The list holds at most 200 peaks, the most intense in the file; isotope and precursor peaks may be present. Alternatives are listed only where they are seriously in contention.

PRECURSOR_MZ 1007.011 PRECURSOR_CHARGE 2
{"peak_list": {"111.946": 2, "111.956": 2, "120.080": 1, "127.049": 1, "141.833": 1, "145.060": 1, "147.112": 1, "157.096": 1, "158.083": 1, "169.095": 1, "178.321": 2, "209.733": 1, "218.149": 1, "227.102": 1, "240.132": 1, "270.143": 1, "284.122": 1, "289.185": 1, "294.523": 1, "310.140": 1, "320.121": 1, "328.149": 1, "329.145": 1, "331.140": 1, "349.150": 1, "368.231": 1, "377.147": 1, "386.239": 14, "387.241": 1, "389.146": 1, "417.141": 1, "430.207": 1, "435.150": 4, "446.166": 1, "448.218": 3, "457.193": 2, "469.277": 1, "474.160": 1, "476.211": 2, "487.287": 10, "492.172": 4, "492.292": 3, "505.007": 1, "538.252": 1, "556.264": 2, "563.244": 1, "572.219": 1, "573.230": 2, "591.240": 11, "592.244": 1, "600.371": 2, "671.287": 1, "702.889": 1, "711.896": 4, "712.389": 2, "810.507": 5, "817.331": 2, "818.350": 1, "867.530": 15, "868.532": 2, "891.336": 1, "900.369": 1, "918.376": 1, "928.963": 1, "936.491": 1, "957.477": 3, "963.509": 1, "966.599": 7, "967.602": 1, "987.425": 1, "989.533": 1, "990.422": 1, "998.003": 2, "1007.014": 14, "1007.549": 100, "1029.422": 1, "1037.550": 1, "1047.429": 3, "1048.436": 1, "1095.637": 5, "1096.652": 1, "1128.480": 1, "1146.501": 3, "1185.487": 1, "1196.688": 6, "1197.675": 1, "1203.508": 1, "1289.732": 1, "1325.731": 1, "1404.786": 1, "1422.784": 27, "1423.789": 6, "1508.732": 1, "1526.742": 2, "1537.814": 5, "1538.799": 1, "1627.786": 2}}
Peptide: VGN[Deamidated]GFDPETEVGPLITPAAK (prob. 0.98)
Formula: C90H141N21O31
Monoisotopic mass: 2012.0102 Da
Share of listed intensity explained: 58%
Cleavages seen: 17 of 19
Order not shown by the fragments: N3-G4, P13-L14
Identified fragments:
y1 +K 147.11
y2 +A 218.15
y3 +A 289.19
y4 +P 386.24
y5 +T 487.29
y6 +I 600.37
y8 +PL 810.51
y9 +G 867.53
y10 +V 966.60
y11 +E 1095.64
y12 +T 1196.69
y13 +E 1325.73
y14 +P 1422.78
y14(2+) 711.90
y15 +D 1537.81
y18(2+) +N[Deamidated]GF 928.96
y19(2+) +G 957.48
b2 +VG 157.10
b4 +N[Deamidated]G 329.15
b5 +F 476.21
b6 +D 591.24
b8 +PE 817.33
b9 +T 918.38
b10 +E 1047.43
b11 +V 1146.50
b12 +G 1203.51
b15 +PLI 1526.74
b16 +T 1627.79
y4-H2O 368.23
y5-H2O 469.28
y14-H2O 1404.79
y14-H2O(2+) 702.89
b6-H2O 573.23
b9-H2O 900.37
b10-H2O 1029.42
b11-H2O 1128.48
b12-H2O 1185.49
b15-H2O 1508.73
a5 448.22
a6 563.24
parent-H2O(2+) 998.00
parent(2+) 1007.01
internal-PE 227.10
internal-PAA 240.13
internal-TPA 270.14
internal-PET-H2O 310.14
internal-N[Deamidated]GF 320.12
internal-PET 328.15
internal-GN[Deamidated]GF 377.15
internal-N[Deamidated]GFD 435.15
internal-PETE 457.19
internal-PETEV 556.26
imm(F) 120.08
y4+i 387.24
b6+i 592.24
y9+i 868.53
y10+i 967.60
b10+i 1048.44
y14+i 1423.79

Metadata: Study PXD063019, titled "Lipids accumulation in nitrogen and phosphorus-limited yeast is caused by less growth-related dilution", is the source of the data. Organisms in this study: Yarrowia lipolytica and Rhodotorula toruloides. Experimental condition: strain: IFO0880; material: cells; method: label-free data-dependent acquisition, Orbitrap Fusion Lumos. Proteolysis was carried out with trypsin. Tandem mass spectra were obtained by HCD.